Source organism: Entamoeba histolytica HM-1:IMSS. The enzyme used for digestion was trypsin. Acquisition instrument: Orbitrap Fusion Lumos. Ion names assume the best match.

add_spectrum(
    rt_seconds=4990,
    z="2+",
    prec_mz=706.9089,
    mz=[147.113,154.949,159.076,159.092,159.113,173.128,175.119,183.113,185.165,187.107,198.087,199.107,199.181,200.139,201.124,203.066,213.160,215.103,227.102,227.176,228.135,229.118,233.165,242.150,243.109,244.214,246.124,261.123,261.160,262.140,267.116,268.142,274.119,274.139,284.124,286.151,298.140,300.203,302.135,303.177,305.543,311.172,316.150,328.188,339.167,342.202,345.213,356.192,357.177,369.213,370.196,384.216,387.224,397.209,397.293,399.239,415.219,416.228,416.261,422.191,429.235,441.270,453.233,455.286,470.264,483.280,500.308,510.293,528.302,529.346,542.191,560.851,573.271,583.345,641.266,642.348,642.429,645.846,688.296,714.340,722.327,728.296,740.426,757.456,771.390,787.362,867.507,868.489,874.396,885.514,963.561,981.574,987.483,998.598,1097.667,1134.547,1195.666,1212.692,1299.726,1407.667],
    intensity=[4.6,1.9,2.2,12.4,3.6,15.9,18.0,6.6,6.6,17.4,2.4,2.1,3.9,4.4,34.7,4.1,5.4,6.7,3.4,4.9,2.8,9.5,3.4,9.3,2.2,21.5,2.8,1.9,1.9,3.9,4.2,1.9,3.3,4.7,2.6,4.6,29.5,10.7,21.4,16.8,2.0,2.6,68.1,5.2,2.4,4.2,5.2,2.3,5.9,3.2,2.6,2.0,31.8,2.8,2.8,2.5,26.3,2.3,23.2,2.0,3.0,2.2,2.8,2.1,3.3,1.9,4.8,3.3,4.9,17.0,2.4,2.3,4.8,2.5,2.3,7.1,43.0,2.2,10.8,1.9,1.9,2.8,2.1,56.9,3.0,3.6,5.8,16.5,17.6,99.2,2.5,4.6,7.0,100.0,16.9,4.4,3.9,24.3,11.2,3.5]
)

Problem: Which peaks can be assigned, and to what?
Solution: y1+ +R = 175.12 | y2+ +Q = 303.18 | y3+ +L = 416.26 | y4+ +L = 529.35 | y5+ +L = 642.43 | y6+ +D = 757.46 | y7+ +Q = 885.51 | y8+ +L = 998.60 | y9+ +V = 1097.67 | y10+ +D = 1212.69 | y11+ +S = 1299.73 | b2+ +LS = 201.12 | b3+ +D = 316.15 | b4+ +V = 415.22 | b5+ +L = 528.30 | b7+ +QD = 771.39 | y2-NH3+ = 286.15 | y3-NH3+ = 399.24 | y6-NH3+ = 740.43 | y7-H2O+ = 867.51 | y7-NH3+ = 868.49 | y8-NH3+ = 981.57 | y10-NH3+ = 1195.67 | b2-H2O+ = 183.11 | b3-H2O+ = 298.14 | b4-H2O+ = 397.21 | b5-H2O+ = 510.29 | a2+ = 173.13 | a4+ = 387.22 | a5+ = 500.31 | int. VL-CO = 185.17 | int. DV-CO = 187.11 | int. LL-CO = 199.18 | int. SD = 203.07 | int. VL = 213.16 | int. DV = 215.10 | int. LL = 227.18 | int. DL = 229.12 | int. LQ = 242.15 | int. SDV-H2O = 284.12 | int. SDV = 302.14 | int. DVL = 328.19 | int. DLL = 342.20 | int. LQD = 357.18 | int. DLLL = 455.29 | int. LQDL = 470.26

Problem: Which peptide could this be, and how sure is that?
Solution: {"LSDVLQDLLLQR": 0.99}

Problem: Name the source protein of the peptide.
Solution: Uncharacterized protein (EHI_155770, C4LWC6), residues 180 to 191.

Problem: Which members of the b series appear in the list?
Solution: b2, b3, b4, b5 and b7.

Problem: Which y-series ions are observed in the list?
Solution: y1, y2, y3, y4, y5, y6, y7, y8, y9, y10 and y11.